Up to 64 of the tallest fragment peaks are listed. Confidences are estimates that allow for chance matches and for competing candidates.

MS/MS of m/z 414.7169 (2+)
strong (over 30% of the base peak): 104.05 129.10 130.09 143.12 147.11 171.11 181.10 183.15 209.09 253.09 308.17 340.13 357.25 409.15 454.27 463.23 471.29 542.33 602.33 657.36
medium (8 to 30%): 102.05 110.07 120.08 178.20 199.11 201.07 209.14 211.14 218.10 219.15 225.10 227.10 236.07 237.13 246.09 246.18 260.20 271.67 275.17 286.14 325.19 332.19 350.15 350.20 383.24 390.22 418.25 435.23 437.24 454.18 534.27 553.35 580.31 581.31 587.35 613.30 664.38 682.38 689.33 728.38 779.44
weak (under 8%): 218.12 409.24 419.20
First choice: EPMNPIK - confident, 99%
PTMs: none
Chemical formula: C36H61N9O11S
Calculated monoisotopic mass: 827.4211 Da
Mass error: -2.3 ppm
Matched intensity: 32%
Protein match: Inorganic pyrophosphatase 2, mitochondrial (PPA2, Q9H2U2)
Organism: Homo sapiens
Stretches of unproven order: none
Fragment annotation: 102.05 = a(1)+; 104.05 = M immonium; 129.10 = y(1)-H2O+; 130.09 = y(1)-NH3+; 147.11 = y(1)+; 199.11 = a(2)+; 209.09 = b(2)-H2O+; 227.10 = b(2)+; 260.20 = y(2)+; 325.19 = int NPI; 340.13 = b(3)-H2O+; 350.20 = y(6)++; 357.25 = y(3)+; 454.18 = b(4)-H2O+; 471.29 = y(4)+; 602.33 = y(5)+
Another precursor seems to contribute: DHPLPEVAHVK, 3+, precursor 414.56. Ions: 246.18 = y(2)+; 253.09 = b(2)+; 350.15 = b(3)+; 383.24 = y(3)+; 463.23 = b(4)+; 553.35 = y(5)+; 682.38 = y(6)+; 689.33 = b(6)+; 779.44 = y(7)+

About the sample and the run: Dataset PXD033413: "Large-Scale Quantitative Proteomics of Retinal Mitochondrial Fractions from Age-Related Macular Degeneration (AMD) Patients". Sample organism: Homo sapiens. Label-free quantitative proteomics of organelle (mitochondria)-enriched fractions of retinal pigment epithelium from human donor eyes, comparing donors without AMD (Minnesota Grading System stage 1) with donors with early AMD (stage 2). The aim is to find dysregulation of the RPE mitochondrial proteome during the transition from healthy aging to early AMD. Experimental condition: material: retinal pigment epithelium, organelle-enriched fraction; clinical group: no AMD (Minnesota Grading System stage 1). The protease here was trypsin. Spectra were acquired on Orbitrap Fusion Lumos.